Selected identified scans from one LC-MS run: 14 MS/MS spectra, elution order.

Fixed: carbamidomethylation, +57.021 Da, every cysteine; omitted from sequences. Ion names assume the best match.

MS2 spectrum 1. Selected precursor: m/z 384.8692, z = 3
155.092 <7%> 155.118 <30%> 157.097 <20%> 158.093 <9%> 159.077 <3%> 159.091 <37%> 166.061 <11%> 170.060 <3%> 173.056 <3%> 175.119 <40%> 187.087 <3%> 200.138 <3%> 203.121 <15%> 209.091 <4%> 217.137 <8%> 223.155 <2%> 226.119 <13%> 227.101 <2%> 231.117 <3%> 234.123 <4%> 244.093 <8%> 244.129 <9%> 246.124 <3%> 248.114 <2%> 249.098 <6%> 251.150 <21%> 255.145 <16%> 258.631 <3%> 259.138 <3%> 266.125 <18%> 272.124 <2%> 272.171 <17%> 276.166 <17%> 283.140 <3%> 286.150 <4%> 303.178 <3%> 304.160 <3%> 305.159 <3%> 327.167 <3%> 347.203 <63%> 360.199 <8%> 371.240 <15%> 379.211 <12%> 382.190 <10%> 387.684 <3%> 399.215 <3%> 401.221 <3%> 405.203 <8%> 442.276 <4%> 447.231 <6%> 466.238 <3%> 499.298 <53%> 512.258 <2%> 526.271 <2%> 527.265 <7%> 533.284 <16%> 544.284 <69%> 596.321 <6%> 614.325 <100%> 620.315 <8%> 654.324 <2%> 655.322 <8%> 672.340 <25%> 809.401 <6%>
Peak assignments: y1 +R (175.119), y3 +GA (303.178), y4 +G (360.199), y5 +S (447.231), y6 +P (544.284), y7 +Q (672.340), y8 +H (809.401), y8(2+) (405.203), y10(2+) +MI (527.265), b2 +VM (231.117), b5(2+) +IHQ (305.159), y1-NH3 (158.093), y3-NH3 (286.150), y6-H2O (526.271), y7-H2O (654.324), y7-NH3 (655.322), a2 (203.121), int(IHQ) (379.211), int(MIH) (382.190)
Proposed peptide: VMIHQPSGGAR
Assignment confidence: 0.99
Alternatives: none
Modified residues: none | Theoretical neutral mass: 1151.5870 Da | Error: -1.0 ppm | Bonds covered: 9 of 10

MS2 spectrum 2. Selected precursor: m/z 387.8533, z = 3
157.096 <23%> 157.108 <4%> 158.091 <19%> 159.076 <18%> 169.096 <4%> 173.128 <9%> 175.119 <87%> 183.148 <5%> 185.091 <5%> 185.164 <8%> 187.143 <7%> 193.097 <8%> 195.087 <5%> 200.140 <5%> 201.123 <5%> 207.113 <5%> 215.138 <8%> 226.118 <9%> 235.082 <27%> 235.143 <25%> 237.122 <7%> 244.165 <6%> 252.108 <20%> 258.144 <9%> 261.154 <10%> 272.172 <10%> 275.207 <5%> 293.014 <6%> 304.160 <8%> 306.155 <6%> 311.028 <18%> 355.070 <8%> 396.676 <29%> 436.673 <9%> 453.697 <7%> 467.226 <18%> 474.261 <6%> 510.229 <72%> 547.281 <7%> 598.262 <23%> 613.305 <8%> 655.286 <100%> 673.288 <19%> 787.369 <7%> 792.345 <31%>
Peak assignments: y1 +R (175.119), y2 +E (304.160), y3 +Y (467.226), y4 +M (598.262), y5 +G (655.286), y6 +H (792.345), y6(2+) (396.676), y7(2+) +N (453.697), b2 +GV (157.096), y1-H2O (157.108), y1-NH3 (158.091), int(HG) (195.087), int(NH) (252.108)
Proposed peptide: GVVNHGMYER
Assignment confidence: 0.99
Alternatives: none
Modified residues: none | Theoretical neutral mass: 1160.5397 Da | Error: -1.4 ppm | Bonds covered: 8 of 9

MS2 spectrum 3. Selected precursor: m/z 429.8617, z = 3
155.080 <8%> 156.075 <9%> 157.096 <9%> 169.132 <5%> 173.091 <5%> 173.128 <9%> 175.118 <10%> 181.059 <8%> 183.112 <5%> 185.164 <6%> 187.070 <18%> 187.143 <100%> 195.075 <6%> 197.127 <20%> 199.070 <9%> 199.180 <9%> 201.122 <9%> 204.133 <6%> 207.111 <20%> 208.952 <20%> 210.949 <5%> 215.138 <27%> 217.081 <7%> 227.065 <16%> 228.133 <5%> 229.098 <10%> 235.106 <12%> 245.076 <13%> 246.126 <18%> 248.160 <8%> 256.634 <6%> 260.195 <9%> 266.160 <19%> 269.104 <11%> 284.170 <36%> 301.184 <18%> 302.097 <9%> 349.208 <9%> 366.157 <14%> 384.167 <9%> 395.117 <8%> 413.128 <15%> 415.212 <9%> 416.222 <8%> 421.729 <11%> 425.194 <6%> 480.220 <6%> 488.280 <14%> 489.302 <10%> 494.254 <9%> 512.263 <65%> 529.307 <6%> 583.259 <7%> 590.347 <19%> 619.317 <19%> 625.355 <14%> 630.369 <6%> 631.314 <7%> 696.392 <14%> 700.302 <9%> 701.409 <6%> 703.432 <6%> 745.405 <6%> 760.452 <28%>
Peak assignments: y2 +HK (284.170), y3 +M (415.212), y4 +P (512.263), y4(2+) (256.634), b2 +TI (215.138), y2-H2O (266.160), y4-H2O (494.254), b2-H2O (197.127), a2 (187.143), int(DEG) (302.097), int(PMH) (366.157)
Proposed peptide: TIEDEGMPMHK
Assignment confidence: 0.90
Alternatives: none
Modified residues: none | Theoretical neutral mass: 1286.5635 Da | Error: -0.2 ppm | Bonds covered: 4 of 10

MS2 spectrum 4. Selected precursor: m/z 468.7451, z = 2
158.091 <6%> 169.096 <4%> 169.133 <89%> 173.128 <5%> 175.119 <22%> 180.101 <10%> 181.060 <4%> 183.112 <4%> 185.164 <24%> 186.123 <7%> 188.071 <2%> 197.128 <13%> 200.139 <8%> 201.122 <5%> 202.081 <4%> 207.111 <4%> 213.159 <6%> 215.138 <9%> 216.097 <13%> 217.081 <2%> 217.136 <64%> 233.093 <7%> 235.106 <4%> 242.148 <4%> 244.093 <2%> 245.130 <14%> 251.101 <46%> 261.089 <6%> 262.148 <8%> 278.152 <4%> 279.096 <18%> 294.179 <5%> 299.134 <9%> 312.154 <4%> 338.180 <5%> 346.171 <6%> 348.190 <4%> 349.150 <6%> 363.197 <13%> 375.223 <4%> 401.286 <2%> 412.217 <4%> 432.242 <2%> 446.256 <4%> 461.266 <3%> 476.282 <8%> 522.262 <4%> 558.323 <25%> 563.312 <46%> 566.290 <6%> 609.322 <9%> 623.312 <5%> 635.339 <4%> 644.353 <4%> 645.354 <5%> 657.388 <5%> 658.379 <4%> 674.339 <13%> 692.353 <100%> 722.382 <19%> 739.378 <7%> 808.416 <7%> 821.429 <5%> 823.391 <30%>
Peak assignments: y1 +R (175.119), y2 +S (262.148), y3 +T (363.197), y4 +L (476.282), y5 +S (563.312), y6 +E (692.353), y7 +M (823.391), b2 +LM (245.130), y1-NH3 (158.091), y3-NH3 (346.171), y6-H2O (674.339), a2 (217.136), int(SL-CO) (173.128), int(SL-H2O) (183.112), int(LT-H2O) (197.128), int(SL) (201.122), int(LT) (215.138), int(ES) (217.081), int(ME-CO) (233.093), int(ME) (261.089)
Proposed peptide: LMESLTSR
Assignment confidence: 0.99
Alternatives: none
Modified residues: none | Theoretical neutral mass: 935.4746 Da | Error: +1.1 ppm | Bonds covered: 7 of 7

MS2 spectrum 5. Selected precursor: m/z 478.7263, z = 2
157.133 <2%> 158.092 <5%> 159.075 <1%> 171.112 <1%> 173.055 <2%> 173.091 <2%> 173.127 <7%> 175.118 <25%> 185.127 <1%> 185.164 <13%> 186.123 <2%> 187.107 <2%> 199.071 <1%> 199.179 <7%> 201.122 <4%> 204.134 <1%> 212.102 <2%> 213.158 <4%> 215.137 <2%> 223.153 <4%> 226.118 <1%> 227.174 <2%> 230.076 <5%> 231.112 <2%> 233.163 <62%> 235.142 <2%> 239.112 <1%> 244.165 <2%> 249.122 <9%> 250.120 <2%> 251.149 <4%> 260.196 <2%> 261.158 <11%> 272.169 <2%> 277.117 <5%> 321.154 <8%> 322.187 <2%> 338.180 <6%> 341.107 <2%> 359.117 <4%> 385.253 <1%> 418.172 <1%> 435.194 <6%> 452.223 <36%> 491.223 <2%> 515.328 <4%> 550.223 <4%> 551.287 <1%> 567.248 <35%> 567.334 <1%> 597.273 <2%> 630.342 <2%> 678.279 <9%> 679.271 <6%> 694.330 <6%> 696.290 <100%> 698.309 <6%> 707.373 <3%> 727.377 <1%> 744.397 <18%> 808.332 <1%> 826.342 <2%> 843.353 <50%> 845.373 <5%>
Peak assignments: y1 +R (175.118), y2 +Y (338.180), y3 +N (452.223), y4 +D (567.248), y5 +E (696.290), y6 +F (843.353), b2 +LF (261.158), y1-NH3 (158.092), y2-NH3 (321.154), y3-NH3 (435.194), y4-NH3 (550.223), y5-H2O (678.279), a2 (233.163), int(DN) (230.076), int(FE-CO) (249.122), int(FE) (277.117), int(EDN-H2O) (341.107), int(EDN) (359.117)
Proposed peptide: LFEDNYR
Assignment confidence: 0.98
Alternatives: none
Modified residues: none | Theoretical neutral mass: 955.4399 Da | Error: -2.0 ppm | Bonds covered: 6 of 6

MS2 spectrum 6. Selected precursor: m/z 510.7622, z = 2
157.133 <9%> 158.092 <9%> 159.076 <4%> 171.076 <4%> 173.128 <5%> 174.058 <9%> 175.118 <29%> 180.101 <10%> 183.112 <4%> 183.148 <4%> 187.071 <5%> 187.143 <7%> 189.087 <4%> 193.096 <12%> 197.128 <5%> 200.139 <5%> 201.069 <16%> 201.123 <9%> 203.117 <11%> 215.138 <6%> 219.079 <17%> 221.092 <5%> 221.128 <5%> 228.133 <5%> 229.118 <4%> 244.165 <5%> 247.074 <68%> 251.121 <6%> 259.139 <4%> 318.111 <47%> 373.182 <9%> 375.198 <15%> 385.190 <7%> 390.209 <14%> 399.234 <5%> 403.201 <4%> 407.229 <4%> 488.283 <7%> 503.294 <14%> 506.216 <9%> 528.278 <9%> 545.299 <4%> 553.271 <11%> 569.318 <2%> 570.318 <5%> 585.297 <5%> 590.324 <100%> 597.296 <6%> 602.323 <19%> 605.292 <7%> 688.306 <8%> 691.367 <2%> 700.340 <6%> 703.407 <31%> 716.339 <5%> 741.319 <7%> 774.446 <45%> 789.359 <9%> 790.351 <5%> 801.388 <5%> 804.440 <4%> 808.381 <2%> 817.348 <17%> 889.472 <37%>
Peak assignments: y1 +R (175.118), y4 +AEK (503.294), y5 +S (590.324), y6 +I (703.407), y7 +A (774.446), y8 +D (889.472), b2 +MD (247.074), b3 +A (318.111), y1-NH3 (158.092), a2 (219.079), int(SA) (159.076), int(IS-CO) (173.128), int(IS-H2O) (183.112), int(DA) (187.071), int(IS) (201.123)
Proposed peptide: MDAISAEKR
Assignment confidence: 0.90
Alternatives: none
Modified residues: none | Theoretical neutral mass: 1019.5070 Da | Error: +2.8 ppm | Bonds covered: 6 of 8

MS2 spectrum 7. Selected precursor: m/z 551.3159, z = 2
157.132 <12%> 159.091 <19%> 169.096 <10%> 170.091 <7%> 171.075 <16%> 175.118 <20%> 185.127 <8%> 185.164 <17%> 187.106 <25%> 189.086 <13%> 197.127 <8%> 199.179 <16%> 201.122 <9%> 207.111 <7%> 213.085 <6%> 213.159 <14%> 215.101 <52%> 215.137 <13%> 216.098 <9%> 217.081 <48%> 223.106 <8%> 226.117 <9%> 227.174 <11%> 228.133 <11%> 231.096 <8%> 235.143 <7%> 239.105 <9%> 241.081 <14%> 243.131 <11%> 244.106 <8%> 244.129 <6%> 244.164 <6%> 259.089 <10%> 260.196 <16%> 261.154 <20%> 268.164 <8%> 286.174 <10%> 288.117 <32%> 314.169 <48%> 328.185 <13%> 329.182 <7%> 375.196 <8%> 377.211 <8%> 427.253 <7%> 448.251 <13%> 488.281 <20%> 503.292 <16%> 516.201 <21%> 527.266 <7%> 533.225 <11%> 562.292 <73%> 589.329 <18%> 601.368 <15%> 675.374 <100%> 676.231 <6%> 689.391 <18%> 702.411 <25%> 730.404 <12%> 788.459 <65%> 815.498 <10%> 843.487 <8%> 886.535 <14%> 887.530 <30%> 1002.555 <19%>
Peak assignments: y1 +R (175.118), y3 +TT (377.211), y4 +A (448.251), y5 +N (562.292), y6 +L (675.374), y7 +L (788.459), y8 +V (887.530), y9 +D (1002.555), b2 +VD (215.101), b3 +V (314.169), b4 +L (427.253), y6-H2O(2+) (329.182), a2 (187.106), a3 (286.174), int(VL-CO) (185.164), int(LL-CO) (199.179), int(VL) (213.159), int(LL) (227.174), int(LN) (228.133), int(DVL) (328.185)
Proposed peptide: VDVLLNATTR
Assignment confidence: 0.99
Alternatives: none
Modified residues: none | Theoretical neutral mass: 1100.6190 Da | Error: -1.6 ppm | Bonds covered: 8 of 9

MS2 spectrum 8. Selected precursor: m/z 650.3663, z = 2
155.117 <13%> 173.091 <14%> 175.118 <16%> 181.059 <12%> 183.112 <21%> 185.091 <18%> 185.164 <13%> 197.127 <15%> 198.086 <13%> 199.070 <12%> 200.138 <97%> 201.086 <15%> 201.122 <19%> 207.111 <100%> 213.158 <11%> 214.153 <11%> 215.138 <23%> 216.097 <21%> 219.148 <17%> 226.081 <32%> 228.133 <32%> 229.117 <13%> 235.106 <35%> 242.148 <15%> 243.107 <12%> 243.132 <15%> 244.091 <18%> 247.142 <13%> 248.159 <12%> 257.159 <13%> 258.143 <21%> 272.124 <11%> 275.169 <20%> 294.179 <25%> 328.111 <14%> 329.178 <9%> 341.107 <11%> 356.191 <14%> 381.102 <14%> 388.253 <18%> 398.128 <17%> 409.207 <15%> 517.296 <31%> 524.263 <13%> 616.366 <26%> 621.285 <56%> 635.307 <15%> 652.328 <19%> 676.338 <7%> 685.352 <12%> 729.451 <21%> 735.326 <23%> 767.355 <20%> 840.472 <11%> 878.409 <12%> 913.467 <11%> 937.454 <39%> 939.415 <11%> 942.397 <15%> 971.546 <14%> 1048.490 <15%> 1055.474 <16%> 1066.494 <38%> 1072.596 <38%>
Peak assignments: y2 +QK (275.169), y3 +I (388.253), y4 +E (517.296), y5 +V (616.366), y6 +I (729.451), y8 +NQ (971.546), y9 +T (1072.596), b2 +NL (228.133), b3 +T (329.178), y2-H2O (257.159), y2-NH3 (258.143), y7-NH3 (840.472), a2 (200.138), int(NQI) (356.191)
Proposed peptide: NLTNQIVEIQK
Assignment confidence: 0.98
Alternatives: none
Modified residues: none | Theoretical neutral mass: 1298.7194 Da | Error: -1.1 ppm | Bonds covered: 7 of 10

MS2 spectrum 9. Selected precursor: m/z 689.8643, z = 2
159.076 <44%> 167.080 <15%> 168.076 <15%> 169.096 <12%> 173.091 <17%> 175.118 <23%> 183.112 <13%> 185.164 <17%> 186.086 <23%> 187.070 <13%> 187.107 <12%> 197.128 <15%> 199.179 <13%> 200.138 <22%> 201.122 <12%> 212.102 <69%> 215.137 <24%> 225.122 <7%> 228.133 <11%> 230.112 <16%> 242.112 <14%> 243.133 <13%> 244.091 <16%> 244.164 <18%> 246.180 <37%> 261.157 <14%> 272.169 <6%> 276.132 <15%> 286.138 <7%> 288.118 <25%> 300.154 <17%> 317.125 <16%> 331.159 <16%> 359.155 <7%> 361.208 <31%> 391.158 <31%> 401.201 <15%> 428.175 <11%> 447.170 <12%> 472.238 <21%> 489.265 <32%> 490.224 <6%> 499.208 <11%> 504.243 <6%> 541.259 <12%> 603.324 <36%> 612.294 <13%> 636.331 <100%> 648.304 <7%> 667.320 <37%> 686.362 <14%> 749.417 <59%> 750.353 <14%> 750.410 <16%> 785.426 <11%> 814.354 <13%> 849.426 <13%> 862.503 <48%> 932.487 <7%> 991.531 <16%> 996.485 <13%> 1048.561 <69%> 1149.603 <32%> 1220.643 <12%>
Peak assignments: y2 +VK (246.180), y3 +D (361.208), y4 +Q (489.265), y5 +F (636.331), y6 +I (749.417), y7 +L (862.503), y8 +E (991.531), y9 +G (1048.561), y10 +T (1149.603), y11 +A (1220.643), b2 +AS (159.076), b3 +A (230.112), b4 +T (331.159), y4-NH3 (472.238), b3-H2O (212.102), b6-H2O (499.208), b7-H2O (612.294), int(AT) (173.091), int(GE) (187.070), int(EL-CO) (215.137), int(EL-H2O) (225.122), int(EL) (243.133), int(QD) (244.091), int(IF) (261.157), int(FQ) (276.132), int(TGE) (288.118), int(GEL) (300.154), int(ATGE) (359.155), int(FQD) (391.158), int(TGEL) (401.201), int(FQDV) (490.224), int(IFQD) (504.243)
Proposed peptide: ASATGELIFQDVK
Assignment confidence: 0.99
Alternatives: none
Modified residues: none | Theoretical neutral mass: 1377.7140 Da | Error: +0.0 ppm | Bonds covered: 10 of 12

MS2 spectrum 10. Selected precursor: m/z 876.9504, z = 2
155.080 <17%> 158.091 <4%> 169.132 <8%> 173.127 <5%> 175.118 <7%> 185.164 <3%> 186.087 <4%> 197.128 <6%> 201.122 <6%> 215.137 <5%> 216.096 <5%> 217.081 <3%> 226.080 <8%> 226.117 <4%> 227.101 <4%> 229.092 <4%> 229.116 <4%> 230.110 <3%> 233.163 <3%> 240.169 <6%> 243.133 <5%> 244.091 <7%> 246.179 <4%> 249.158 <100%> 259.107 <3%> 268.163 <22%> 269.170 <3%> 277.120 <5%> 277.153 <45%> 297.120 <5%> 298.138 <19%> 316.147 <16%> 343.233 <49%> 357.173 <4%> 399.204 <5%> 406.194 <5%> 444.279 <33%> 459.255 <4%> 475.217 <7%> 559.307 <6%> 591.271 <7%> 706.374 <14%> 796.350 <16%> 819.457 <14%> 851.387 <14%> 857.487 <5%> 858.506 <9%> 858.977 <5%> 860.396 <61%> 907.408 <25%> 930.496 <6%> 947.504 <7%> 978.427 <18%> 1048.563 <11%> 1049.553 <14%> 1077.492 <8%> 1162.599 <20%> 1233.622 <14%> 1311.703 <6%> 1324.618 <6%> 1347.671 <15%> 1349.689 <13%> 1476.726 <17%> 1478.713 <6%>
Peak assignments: y2 +VK (246.179), y3 +P (343.233), y4 +T (444.279), y5 +D (559.307), y6 +F (706.374), y7 +L (819.457), y8 +Q (947.504), y9 +T (1048.563), y10 +N (1162.599), y11 +A (1233.622), y12 +N (1347.671), y13 +E (1476.726), b2 +YL (277.153), b3 +E (406.194), b5 +NA (591.271), y8-NH3 (930.496), a2 (249.158), int(NA-CO) (158.091), int(PV-CO) (169.132), int(NA) (186.087), int(PV) (197.128), int(LE-CO) (215.137), int(NT) (216.096), int(DT) (217.081), int(EN-H2O) (226.080), int(TQ) (230.110), int(LE) (243.133), int(EN) (244.091), int(LEN) (357.173)
Proposed peptide: YLENANTQLFDTPVK
Assignment confidence: 0.90
Alternatives: none
Modified residues: none | Theoretical neutral mass: 1751.8730 Da | Error: +7.5 ppm | Bonds covered: 12 of 14

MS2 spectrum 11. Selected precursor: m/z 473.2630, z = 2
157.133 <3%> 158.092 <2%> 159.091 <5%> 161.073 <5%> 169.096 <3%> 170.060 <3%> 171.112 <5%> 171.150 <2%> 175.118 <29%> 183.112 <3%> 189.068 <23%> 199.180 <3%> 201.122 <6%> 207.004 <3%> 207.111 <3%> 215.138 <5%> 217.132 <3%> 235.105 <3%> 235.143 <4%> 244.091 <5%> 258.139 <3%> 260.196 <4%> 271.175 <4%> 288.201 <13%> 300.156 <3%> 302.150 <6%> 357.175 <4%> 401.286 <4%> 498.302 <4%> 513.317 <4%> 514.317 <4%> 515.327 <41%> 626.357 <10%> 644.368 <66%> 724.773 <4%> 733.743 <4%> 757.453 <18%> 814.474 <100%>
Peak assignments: y1 +R (175.118), y2 +L (288.201), y3 +L (401.286), y4 +N (515.327), y5 +E (644.368), y6 +I (757.453), y7 +G (814.474), b2 +MG (189.068), b3 +I (302.150), y1-NH3 (158.092), y2-NH3 (271.175), y4-NH3 (498.302), y5-H2O (626.357), a2 (161.073), int(GI) (171.112), int(EN) (244.091), int(GIE) (300.156), int(IEN) (357.175)
Proposed peptide: MGIENLLR
Assignment confidence: 0.99
Alternatives: none
Modified residues: none | Theoretical neutral mass: 944.5113 Da | Error: +0.1 ppm | Bonds covered: 7 of 7

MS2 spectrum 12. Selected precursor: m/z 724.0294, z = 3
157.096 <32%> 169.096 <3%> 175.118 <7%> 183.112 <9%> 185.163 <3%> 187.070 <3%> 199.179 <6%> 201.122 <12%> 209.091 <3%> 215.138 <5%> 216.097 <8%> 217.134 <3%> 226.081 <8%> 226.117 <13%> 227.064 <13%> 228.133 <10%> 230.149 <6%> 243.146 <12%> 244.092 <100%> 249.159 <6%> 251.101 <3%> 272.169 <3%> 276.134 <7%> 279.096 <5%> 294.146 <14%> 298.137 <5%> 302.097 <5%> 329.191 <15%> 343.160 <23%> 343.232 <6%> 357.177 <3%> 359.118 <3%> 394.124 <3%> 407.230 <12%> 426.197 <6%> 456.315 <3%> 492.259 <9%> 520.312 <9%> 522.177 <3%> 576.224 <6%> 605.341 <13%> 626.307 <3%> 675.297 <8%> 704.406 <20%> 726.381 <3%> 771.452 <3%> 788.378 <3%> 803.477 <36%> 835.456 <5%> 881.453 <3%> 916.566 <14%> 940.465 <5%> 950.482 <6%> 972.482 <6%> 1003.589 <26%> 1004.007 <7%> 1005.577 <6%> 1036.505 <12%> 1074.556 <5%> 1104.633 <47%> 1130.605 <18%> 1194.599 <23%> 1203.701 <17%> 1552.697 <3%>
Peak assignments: y2 +M(ox)K (294.146), y3 +L (407.230), y4 +L (520.312), y7 +SEV (835.456), y8 +D (950.482), y10 +PF (1194.599), b2 +VG (157.096), b3 +A (228.133), b4 +D (343.160), y2-CH4SO (230.149), y2-H2O (276.134), y3-CH4SO (343.232), y4-CH4SO (456.315), y7-CH4SO (771.452), y10-CH4SO (1130.605)
Proposed peptide: VGADDYLNKPFDSEVLLM(ox)K
Assignment confidence: 0.99
Alternatives: none
Modified residues: oxidation on M18 | Theoretical neutral mass: 2169.0664 Da | Error: -0.0 ppm | Bonds covered: 9 of 18
Another precursor seems to contribute: DQVTSIVVLYGPR/2 at m/z 723.90, with y1 (175.118), b2 (244.092), y2 (272.169), y3 (329.191), y5 (605.341), y6 (704.406), y7 (803.477), y9 (1003.589), y10 (1104.633), y11 (1203.701)

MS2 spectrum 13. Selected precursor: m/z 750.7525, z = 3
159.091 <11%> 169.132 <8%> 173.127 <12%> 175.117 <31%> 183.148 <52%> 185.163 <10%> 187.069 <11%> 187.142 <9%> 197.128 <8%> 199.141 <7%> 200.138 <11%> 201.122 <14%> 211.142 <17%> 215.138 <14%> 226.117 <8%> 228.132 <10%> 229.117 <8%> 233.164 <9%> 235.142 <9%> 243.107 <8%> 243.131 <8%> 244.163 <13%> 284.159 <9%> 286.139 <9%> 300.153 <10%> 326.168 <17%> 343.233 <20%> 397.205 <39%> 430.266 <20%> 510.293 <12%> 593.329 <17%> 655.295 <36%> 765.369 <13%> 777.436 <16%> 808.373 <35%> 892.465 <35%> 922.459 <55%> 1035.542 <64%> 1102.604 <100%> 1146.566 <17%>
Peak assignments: y3 +PVK (343.233), y4 +S (430.266), y5 +Y (593.329), y7 +AI (777.436), y8 +D (892.465), y10 +PI (1102.604), b6 (655.295), b9 +PIG (922.459), b10 +L (1035.542), b2-NH3 (226.117), int(PV-CO) (169.132), int(PI-CO) (183.148), int(DA) (187.069), int(PV) (197.128), int(ID-CO) (201.122), int(PI) (211.142), int(ID) (229.117), int(SPV) (284.159), int(IDA) (300.153), int(PID) (326.168), int(DAPI) (397.205), int(PIDAI) (510.293)
Proposed peptide: NKPEDAPIGLIPIDAIYSPVK
Assignment confidence: 0.90
Alternatives: none
Modified residues: none | Theoretical neutral mass: 2249.2307 Da | Error: +2.2 ppm | Bonds covered: 9 of 20

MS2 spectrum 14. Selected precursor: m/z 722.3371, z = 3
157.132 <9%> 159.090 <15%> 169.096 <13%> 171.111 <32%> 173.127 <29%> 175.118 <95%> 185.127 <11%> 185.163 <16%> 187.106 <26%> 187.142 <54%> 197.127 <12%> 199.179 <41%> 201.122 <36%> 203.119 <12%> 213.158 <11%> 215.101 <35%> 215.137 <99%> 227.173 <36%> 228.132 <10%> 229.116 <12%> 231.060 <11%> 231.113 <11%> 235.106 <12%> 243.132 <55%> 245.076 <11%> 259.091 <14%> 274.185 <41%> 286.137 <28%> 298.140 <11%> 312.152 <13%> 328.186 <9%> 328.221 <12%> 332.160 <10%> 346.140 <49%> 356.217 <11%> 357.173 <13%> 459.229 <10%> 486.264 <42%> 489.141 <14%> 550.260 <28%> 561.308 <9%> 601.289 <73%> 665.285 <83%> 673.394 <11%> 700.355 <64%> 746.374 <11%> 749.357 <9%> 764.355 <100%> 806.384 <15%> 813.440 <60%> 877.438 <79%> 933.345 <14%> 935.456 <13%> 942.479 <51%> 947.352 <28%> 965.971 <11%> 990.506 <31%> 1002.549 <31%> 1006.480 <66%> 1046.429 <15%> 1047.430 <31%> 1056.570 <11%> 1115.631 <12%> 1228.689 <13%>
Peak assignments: y1 +R (175.118), y2 +V (274.185), y4 +M(ox)E (550.260), y5 +D (665.285), y6 +V (764.355), y7 +L (877.438), y8 +E (1006.480), b2 +VD (215.101), b3 +M (346.140), b8 (933.345), b9 +L (1046.429), y4-CH4SO (486.264), y5-CH4SO (601.289), y6-CH4SO (700.355), y7-CH4SO (813.440), y8-CH4SO (942.479), a2 (187.106), int(LVD) (328.186), int(ELL) (356.217), int(DDEE) (489.141)
Proposed peptide: VDMVDDEELLELVDM(ox)EVR
Assignment confidence: 0.99
Alternatives: none
Modified residues: oxidation on M15 | Theoretical neutral mass: 2163.9916 Da | Error: -1.0 ppm | Bonds covered: 11 of 17

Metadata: Proteins were digested with trypsin. The mass spectrometer was Q Exactive.